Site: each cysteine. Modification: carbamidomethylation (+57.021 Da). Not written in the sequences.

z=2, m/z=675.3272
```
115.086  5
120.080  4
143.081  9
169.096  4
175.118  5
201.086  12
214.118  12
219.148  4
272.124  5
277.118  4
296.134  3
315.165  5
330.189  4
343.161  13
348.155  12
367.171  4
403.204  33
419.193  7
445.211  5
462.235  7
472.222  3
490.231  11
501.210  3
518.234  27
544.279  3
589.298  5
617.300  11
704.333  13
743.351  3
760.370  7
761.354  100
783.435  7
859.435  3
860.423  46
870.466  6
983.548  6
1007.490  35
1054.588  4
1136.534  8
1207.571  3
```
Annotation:
m/z 115.086: a2
m/z 120.080: immonium F
m/z 143.081: b2
m/z 175.118: y1
m/z 201.086: int. AE
m/z 214.118: b3
m/z 272.124: int. AAE
m/z 277.118: int. EF
m/z 315.165: a4
m/z 343.161: b4
m/z 348.155: int. AEF
m/z 403.204: y4
m/z 419.193: int. AAEF
m/z 462.235: a5
m/z 472.222: b5-18
m/z 490.231: b5
m/z 501.210: y5-17
m/z 518.234: y5
m/z 589.298: b6
m/z 617.300: y6
m/z 704.333: y7
m/z 743.351: y8-18
m/z 761.354: y8
m/z 860.423: y9
m/z 1007.490: y10
m/z 1136.534: y11
m/z 1207.571: y12
Candidate sequences:
1. AAAEFVGSVN[+0.9840]GGNR 98%
Mods: deamidation on N10
Precursor error: +2.0 ppm
Explained intensity: 87%
Bonds covered: 10 of 13
Protein match: Putative glutaredoxin Rv3198A (Rv3198A, P9WN17)
Precursor neutral mass: 1348.640 Da
Order not fixed by the main ion series: G11-N13

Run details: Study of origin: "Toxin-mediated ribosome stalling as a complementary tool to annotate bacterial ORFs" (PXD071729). The sample was prepared from Mycobacterium tuberculosis H37Rv. Peptides were produced with trypsin as the protease. The instrument was Orbitrap Eclipse.